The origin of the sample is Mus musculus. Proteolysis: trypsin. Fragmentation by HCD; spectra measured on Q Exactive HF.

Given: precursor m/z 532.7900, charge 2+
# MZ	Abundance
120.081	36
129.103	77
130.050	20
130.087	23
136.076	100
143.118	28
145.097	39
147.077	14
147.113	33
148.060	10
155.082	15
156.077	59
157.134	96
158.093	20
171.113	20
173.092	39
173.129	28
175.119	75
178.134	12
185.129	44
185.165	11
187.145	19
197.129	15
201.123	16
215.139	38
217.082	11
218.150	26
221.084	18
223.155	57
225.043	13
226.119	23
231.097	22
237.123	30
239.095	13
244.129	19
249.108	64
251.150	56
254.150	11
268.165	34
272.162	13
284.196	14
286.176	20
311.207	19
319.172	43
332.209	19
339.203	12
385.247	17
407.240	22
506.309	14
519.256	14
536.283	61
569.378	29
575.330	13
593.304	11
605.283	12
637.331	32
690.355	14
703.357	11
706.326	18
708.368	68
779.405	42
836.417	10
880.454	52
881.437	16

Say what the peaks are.
175.119: y1+ +R
536.283: y4+ +PYT
637.331: y5+ +T
319.172: y5++
708.368: y6+ +A
779.405: y7+ +A
880.454: y8+ +T
185.129: b2+ +AL
286.176: b3+ +T
158.093: y1-NH3+
519.256: y4-NH3+
690.355: y6-H2O+
268.165: b3-H2O+
339.203: b4-H2O+
157.134: a2+
226.119: internal TAA-H2O
244.129: internal TAA
136.076: immonium Y

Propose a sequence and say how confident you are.
ALTAATPYTR (high)

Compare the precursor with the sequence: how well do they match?
That is an error of -0.7 ppm, since the calculated m/z is 532.7904.